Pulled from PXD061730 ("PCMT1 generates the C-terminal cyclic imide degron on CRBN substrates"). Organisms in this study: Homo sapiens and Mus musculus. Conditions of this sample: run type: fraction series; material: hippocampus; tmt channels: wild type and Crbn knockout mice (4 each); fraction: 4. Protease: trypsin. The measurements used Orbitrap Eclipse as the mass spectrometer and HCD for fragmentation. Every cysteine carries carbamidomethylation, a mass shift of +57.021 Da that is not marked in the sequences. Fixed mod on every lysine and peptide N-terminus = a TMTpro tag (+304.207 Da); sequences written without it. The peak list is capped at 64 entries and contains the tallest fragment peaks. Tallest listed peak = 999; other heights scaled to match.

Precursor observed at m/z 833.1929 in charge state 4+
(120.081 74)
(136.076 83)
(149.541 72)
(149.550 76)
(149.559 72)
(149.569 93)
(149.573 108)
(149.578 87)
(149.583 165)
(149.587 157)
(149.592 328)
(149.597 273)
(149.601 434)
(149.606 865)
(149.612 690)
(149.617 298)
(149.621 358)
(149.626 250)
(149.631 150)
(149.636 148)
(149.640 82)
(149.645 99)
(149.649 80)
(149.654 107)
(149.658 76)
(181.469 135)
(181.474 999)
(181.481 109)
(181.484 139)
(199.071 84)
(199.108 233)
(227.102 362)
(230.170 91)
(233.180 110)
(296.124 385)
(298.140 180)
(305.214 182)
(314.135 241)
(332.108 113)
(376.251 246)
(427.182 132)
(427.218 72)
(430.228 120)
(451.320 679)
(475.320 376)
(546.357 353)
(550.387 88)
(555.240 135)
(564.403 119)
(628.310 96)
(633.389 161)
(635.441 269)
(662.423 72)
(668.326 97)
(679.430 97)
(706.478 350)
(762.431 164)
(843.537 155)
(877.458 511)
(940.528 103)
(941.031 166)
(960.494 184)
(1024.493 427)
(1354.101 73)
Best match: AVASEDM(+15.99)PESLPEAEQLLQQHAAIK, probability 0.99
Elemental formula: C132[13C]14H239N33[15N]4O48S; Monoisotopic mass: 3328.7470 Da; Intensity explained: 42%; Backbone bonds with an ion: 13 of 24; Protein match: Spectrin beta chain, erythrocytic (Sptb, P15508); Location: 1075-1099; Species: Mus musculus; Measured neutral mass: 3328.742 Da
Peak identities: PES-H2O internal 296.124, PEA internal 298.140, cleaved tag 305.214, PES internal 314.135, SED internal 332.108, b1+ 376.251, PEAE internal 427.182, PESL internal 427.218, y1+ 451.320, b2+ 475.320, b3+ 546.357, PEAEQ internal 555.240, y2+ 564.403, b4+ 633.389, y3+ 635.441, PEAEQL internal 668.326, y4+ 706.478, b5+ 762.431, y5+ 843.537, b6+ 877.458, y14++ 940.528, y14++ iso1 941.031, b7-CH4SO+ 960.494, b7+ 1024.493